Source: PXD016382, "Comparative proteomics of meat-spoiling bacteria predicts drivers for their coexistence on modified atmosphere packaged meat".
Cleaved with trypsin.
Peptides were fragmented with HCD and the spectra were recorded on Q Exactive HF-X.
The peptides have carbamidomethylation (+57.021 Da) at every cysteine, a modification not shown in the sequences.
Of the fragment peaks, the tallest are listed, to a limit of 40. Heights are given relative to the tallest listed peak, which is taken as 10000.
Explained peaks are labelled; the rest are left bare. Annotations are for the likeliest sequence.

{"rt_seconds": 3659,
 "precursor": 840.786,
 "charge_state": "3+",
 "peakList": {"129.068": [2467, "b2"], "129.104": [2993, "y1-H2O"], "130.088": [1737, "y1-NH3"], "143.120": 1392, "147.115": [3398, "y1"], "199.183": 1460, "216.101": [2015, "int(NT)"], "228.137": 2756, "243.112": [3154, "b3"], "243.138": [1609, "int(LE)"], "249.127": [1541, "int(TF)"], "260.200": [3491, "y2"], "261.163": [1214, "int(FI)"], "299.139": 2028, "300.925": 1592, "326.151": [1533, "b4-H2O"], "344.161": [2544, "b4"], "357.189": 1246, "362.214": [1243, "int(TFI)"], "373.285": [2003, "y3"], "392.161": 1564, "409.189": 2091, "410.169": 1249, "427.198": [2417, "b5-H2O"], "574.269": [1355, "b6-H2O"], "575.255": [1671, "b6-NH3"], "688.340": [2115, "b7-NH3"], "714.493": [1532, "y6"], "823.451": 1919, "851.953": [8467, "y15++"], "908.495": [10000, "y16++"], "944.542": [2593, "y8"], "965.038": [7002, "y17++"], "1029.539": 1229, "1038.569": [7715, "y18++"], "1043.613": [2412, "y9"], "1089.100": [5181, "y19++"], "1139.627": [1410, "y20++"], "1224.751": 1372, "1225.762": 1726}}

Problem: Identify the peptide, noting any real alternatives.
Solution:
  AGNTTFIIGTEDEKVDDVLEIIK [99%]

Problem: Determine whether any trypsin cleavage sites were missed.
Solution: Number missed: 1, directly after K14.